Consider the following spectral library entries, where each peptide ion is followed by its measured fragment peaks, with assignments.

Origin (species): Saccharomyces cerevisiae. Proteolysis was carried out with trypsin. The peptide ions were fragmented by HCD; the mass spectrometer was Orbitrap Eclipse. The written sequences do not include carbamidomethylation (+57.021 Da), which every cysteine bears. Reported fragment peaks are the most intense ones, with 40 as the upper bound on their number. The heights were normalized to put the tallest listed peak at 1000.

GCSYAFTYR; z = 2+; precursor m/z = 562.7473
[110.071,133] / [120.081,75] [immonium F] / [126.091,510] / [136.076,213] [immonium Y] / [175.119,289] [y1+]
[180.102,57] / [181.566,307] / [190.065,97] [a2+] / [196.072,57] / [201.033,151]
[214.083,193] / [216.099,64] / [218.060,194] [b2+] / [223.109,71] / [282.146,57]
[287.082,82] [b3-H2O+] / [304.130,71] / [305.093,75] [b3+] / [306.183,51] / [312.179,136]
[336.193,100] / [338.183,62] [y2+] / [395.172,91] / [398.241,99] / [439.231,130] [y3+]
[445.215,58] [y7-H2O++] / [460.253,67] / [504.294,65] / [575.280,65] / [586.300,381] [y4+]
[590.271,57] / [657.337,545] [y5+] / [686.338,67] / [705.297,96] / [719.386,105]
[738.342,103] / [820.401,378] [y6+] / [907.433,1000] [y7+] / [933.410,58] / [1062.453,74]
P(correct): 99%

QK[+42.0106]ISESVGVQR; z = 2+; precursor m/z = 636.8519
[126.092,842] [immonium K(ac)-NH3] / [136.076,194] / [143.118,93] [immonium K(ac)] / [175.120,348] [y1+] / [181.560,146]
[181.570,327] / [193.098,131] / [240.135,74] / [246.128,157] / [281.162,180] [b2-H2O+]
[282.146,724] [b2-NH3+] / [285.157,185] [int(GVQ)] / [299.172,221] [b2+] / [303.179,104] [y2+] / [359.191,82]
[395.230,128] [b3-NH3+] / [398.243,77] / [459.269,183] [y4+] / [501.261,79] / [558.337,110] [y5+]
[627.845,950] [precursor-H2O++] / [645.370,306] [y6+] / [653.375,186] / [676.313,114] / [701.394,125]
[717.375,257] / [756.318,92] / [774.410,164] [y7+] / [788.393,76] / [833.421,88]
[835.430,75] / [861.444,1000] [y8+] / [864.460,195] / [875.424,181] / [974.528,825] [y9+]
[988.508,97] / [996.481,87] / [997.488,223] / [999.493,180] / [1102.551,87]
P(correct): 98%

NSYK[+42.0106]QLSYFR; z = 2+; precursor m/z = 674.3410
[120.081,212] [immonium F] / [126.091,537] [immonium K(ac)-NH3] / [130.065,280] / [132.081,146] / [136.076,1000] [immonium Y]
[158.097,175] / [159.092,748] / [170.060,372] / [175.119,458] [y1+] / [181.564,585]
[201.124,253] / [207.113,157] / [213.103,165] / [230.129,298] / [241.098,170]
[258.124,194] / [466.241,903] / [572.284,277] [y4+] / [581.268,304] / [601.341,149]
[652.306,586] / [685.368,349] [y5+] / [714.427,197] / [723.343,660] / [796.860,167]
[813.427,445] [y6+] / [815.474,561] / [862.508,164] / [881.892,699] / [882.392,924]
[886.406,519] / [917.410,548] / [917.910,701] / [957.442,146] / [971.564,270]
[983.533,368] [y7+] / [1088.609,281] / [1118.630,167] / [1134.498,171] / [1146.593,197] [y8+]
P(correct): 99%

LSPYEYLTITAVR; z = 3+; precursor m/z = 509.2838
[136.076,214] [immonium Y] / [173.129,145] [a2+] / [175.119,269] [y1+] / [181.564,258] / [187.144,141]
[201.124,181] [b2+] / [233.129,230] [int(PY-CO)] / [257.161,57] [y2-NH3+] / [261.124,178] [int(PY)] / [268.166,62]
[272.970,62] / [322.187,63] / [339.211,68] / [345.225,242] [y3+] / [390.167,339] [int(PYE)]
[392.158,76] / [396.224,58] / [417.724,72] / [429.246,58] [y4-NH3+] / [436.907,61]
[446.273,1000] [y4+] / [455.967,68] / [465.961,90] / [477.199,75] [int(SPYE)] / [478.976,83]
[479.958,128] / [496.994,162] / [522.976,153] / [553.230,177] [int(PYEY)] / [559.358,509] [y5+]
[590.284,75] [b5+] / [660.405,635] [y6+] / [666.315,84] [int(PYEYL)] / [749.352,110] / [753.347,145] [b6+]
[767.362,64] [int(PYEYLT)] / [773.490,109] [y7+] / [936.551,95] [y8+] / [1047.585,60] [y9-H2O+] / [1065.596,100] [y9+]
P(correct): 99%

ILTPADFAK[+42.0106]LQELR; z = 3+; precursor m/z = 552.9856
[175.119,87] [y1+] / [181.565,201] / [199.181,236] [a2+] / [227.176,167] [b2+] / [255.007,41]
[273.030,80] / [284.125,130] [int(PAD)] / [288.204,127] [y2+] / [328.224,57] [b3+] / [385.172,49] [int(TPAD)]
[417.246,119] [y3+] / [431.193,46] [int(PADF)] / [436.964,69] / [453.971,54] / [454.974,1000]
[464.968,339] / [465.956,120] / [479.978,325] / [480.965,57] / [488.958,73]
[490.960,349] / [496.985,124] / [502.231,49] [int(PADFA)] / [503.957,69] / [504.975,59]
[506.980,95] / [519.257,85] / [528.279,57] [y4-NH3+] / [545.305,356] [y4+] / [620.307,48]
[658.390,411] [y5+] / [665.363,94] [y11++] / [672.336,51] [int(PADFAK[+42.0106])] / [716.386,53] / [828.493,206] [y6+]
[899.534,114] [y7+] / [1046.603,65] [y8+] / [1161.629,79] [y9+] / [1232.668,59] [y10+] / [1233.669,60] [y10+ isotope]
P(correct): 99%

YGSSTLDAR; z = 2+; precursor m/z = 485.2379
[110.071,160] / [120.081,61] / [126.091,402] / [128.082,205] / [129.066,47]
[129.102,55] / [136.076,1000] [immonium Y] / [157.098,65] / [158.092,59] [y1-NH3+] / [175.119,306] [y1+]
[181.568,256] / [187.145,122] / [193.097,114] [a2+] / [201.124,85] / [207.113,58]
[221.093,173] [b2+] / [246.157,480] [y2+] / [249.160,51] / [256.203,50] / [357.188,108]
[361.184,73] [y3+] / [454.984,105] / [474.268,63] [y4+] / [477.750,97] / [496.995,194]
[503.294,53] / [572.314,54] / [575.317,169] [y5+] / [592.288,58] / [662.347,138] [y6+]
[686.355,47] / [691.362,47] / [692.278,72] / [692.364,59] / [729.349,59]
[749.380,252] [y7+] / [772.432,60] / [788.391,54] [y8-H2O+] / [806.400,546] [y8+] / [899.449,46]
P(correct): 99%